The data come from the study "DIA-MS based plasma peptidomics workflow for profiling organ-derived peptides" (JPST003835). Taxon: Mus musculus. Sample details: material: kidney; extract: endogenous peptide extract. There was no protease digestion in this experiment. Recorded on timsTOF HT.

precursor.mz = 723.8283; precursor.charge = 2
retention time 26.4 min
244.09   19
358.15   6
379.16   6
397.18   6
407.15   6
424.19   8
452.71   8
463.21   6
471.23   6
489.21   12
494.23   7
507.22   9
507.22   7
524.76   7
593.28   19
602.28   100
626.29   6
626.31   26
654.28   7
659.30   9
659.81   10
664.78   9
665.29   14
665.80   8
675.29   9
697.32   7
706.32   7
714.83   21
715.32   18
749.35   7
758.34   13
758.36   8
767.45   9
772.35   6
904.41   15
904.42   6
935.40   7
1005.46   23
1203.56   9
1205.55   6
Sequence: ENPTTFMGHYLH
Assignment confidence: 0.90
PTMs: none
Theoretical neutral mass: 1445.6398 Da
Precursor mass error: +1.6 ppm
Bond coverage: 5 of 11
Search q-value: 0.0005
Organism: Mus musculus
Precursor neutral mass: 1445.642 Da
Order not fixed by the main ion series: P3-T4, F6-M7, G8-H12
Peak labels: 602.28 = y10++ | 626.31 = y5+ | 1005.46 = y8+ | 714.83 = prec-H2O++ | 593.28 = y10-H2O++ | 244.09 = b2+ | 715.32 = prec-NH3++ | 1203.56 = y10+ | 659.30 = y11++ | 452.71 = y7++ | 424.19 = b4-H2O+ | 494.23 = y8-H2O++ | 471.23 = int GHYL | 904.42 = y7+ | 358.15 = int GHY